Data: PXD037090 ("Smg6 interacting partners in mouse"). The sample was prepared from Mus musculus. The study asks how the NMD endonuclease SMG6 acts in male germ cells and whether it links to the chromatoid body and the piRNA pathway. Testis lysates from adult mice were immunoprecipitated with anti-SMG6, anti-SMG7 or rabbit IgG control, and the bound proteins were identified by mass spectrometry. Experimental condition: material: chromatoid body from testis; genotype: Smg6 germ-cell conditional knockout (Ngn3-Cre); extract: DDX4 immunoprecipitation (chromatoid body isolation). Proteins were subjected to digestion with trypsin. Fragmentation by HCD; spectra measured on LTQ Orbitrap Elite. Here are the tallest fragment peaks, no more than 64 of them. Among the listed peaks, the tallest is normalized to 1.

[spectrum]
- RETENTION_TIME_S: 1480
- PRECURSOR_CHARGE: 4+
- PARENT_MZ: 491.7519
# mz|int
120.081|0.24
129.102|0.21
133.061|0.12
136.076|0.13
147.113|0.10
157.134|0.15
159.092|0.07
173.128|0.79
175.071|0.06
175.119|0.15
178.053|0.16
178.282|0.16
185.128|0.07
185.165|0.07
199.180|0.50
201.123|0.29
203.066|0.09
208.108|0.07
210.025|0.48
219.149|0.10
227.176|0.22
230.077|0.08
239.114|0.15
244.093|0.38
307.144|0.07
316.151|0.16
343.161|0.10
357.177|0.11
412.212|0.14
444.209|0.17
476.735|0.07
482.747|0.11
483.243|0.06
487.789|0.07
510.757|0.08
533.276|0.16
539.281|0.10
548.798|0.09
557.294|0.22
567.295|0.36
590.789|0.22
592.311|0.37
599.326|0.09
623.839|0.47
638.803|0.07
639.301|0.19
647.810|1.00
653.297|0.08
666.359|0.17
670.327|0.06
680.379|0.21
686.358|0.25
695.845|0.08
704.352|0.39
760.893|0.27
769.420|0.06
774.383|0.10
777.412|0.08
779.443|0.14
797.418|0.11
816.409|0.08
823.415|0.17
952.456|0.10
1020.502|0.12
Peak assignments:
ion	m/z
y_1 +R	175.119
y_5	599.326
y_6 +S	686.358
y_7 +H	823.415
y_7^2	412.212
y_8 +E	952.456
y_8^2	476.735
y_9^2 +L	533.276
y_10^2 +D	590.789
y_11^2 +N	647.810
y_12^2 +I	704.352
y_13^2 +L	760.893
b_2 +TV	201.123
b_3 +D	316.151
b_4 +Q	444.209
b_5 +L	557.294
y_11-18^2	638.803
y_11-17^2	639.301
y_12-17^2	695.845
y_14-17^2	816.409
b_5-18	539.281
a_2	173.128
internal SS	175.071
internal LI-28	199.180
internal LI	227.176
internal ND	230.077
internal DQ	244.093
internal VDQ	343.161
internal DQL	357.177
Ranking:
* TVDQLINDLEHSSSIHR | high, 99%
Mods: none | Elemental formula: C82H134N26O30 | Bond coverage: 12 of 16 | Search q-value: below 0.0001 | Protein: RING finger protein 17 (Rnf17, Q99MV7) | Protein positions: 115-131 | Species: Mus musculus | Neutral mass: 1962.978 Da